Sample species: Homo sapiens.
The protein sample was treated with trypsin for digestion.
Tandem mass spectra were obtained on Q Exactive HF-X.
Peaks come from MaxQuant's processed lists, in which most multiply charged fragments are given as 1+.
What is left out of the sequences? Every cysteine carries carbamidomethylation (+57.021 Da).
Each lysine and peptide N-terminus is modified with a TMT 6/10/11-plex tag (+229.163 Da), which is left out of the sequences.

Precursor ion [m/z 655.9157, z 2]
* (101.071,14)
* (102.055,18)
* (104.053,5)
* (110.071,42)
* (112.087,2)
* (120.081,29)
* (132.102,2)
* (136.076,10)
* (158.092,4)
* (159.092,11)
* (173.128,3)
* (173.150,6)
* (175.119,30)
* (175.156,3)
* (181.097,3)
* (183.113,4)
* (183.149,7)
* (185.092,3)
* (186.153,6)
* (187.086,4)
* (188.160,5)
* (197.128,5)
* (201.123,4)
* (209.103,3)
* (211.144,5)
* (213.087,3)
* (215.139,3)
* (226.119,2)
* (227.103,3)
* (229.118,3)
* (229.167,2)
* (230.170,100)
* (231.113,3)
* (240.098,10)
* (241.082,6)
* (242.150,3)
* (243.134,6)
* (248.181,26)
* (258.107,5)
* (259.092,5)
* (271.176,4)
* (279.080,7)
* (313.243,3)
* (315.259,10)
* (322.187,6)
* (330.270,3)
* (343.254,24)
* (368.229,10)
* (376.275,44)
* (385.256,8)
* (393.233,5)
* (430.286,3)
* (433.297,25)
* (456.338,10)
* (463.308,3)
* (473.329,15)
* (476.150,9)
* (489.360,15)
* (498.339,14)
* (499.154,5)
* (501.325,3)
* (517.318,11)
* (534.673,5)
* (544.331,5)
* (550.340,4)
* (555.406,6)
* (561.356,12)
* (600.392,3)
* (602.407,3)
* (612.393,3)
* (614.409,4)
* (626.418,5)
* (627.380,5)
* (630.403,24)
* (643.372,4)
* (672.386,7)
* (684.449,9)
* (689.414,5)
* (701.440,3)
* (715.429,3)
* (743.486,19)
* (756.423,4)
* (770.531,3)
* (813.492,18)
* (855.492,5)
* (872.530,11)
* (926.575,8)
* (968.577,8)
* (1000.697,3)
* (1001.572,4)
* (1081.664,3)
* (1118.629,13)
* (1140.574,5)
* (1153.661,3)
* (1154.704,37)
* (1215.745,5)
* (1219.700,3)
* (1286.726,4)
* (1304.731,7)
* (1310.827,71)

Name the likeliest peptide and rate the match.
{"LLVEELPLR": "99%"}

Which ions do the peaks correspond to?
175.119 y1 | 385.256 y3 | 498.339 y4 | 627.380 y5 | 756.423 y6 | 855.492 y7 | 968.577 y8 | 343.254 b1 | 456.338 b2 | 555.406 b3 | 684.449 b4 | 813.492 b5 | 926.575 b6 | 158.092 y1-NH3 | 271.176 y2-NH3 | 368.229 y3-NH3 | 315.259 a1 | 1310.827 prec | 102.055 imm. E | 112.087 imm. R-NH3 | 230.170 intact tag

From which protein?
Dystrophin (DMD, P11532), residues 2255 to 2263.

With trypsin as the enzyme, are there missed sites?
It has none.

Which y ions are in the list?
y1, y3, y4, y5, y6, y7 and y8.